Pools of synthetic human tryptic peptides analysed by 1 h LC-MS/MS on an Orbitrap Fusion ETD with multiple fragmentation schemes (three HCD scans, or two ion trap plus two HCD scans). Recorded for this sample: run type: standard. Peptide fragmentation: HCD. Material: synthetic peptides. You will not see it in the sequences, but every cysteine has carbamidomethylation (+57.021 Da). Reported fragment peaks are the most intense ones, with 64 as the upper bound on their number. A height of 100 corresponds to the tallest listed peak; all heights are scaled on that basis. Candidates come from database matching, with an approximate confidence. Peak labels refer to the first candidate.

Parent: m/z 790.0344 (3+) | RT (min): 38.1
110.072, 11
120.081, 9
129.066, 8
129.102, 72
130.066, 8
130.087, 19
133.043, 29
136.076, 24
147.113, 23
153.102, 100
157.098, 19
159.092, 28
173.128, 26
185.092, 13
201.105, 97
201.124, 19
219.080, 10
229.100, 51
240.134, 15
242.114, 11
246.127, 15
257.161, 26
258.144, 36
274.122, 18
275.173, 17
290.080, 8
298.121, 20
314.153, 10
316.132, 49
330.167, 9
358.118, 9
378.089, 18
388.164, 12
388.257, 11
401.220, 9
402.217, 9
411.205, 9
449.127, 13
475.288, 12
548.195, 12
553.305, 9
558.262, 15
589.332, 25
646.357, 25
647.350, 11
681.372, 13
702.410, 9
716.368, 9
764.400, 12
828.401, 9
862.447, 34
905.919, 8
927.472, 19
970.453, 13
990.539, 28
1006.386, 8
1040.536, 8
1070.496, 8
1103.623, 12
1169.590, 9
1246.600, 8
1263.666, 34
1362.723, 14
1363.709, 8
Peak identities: 147.113 -> y(1) | 275.173 -> y(2) | 388.257 -> y(3) | 475.288 -> y(4) | 589.332 -> y(5) | 702.410 -> y(6) | 862.447 -> y(7) | 990.539 -> y(8) | 1103.623 -> y(9) | 1263.666 -> y(10) | 1362.723 -> y(11) | 905.919 -> y(15)++ | 970.453 -> y(16)++ | 1070.496 -> y(18)++ | 229.100 -> b(2) | 316.132 -> b(3) | 558.262 -> b(5) | 1006.386 -> b(9) | 129.102 -> y(1)-H2O | 130.087 -> y(1)-NH3 | 257.161 -> y(2)-H2O | 258.144 -> y(2)-NH3 | 298.121 -> b(3)-H2O | 411.205 -> b(4)-H2O | 201.105 -> a(2) | 173.128 -> int SL-CO | 201.124 -> int SL | 219.080 -> int MS | 246.127 -> int CL-CO | 274.122 -> int CL | 290.080 -> int EC | 330.167 -> int SLE | 378.089 -> int CGC | 388.164 -> int CIN | 402.217 -> int CLK | 449.127 -> int CGCA | 133.043 -> Imm-C(cam)
Call: PMSLECGCAVCLKCINSLQK
Confidence: firm
Modifications: only the fixed ones; Chemical formula: C96H166N28O31S5; Share of listed intensity explained: 66%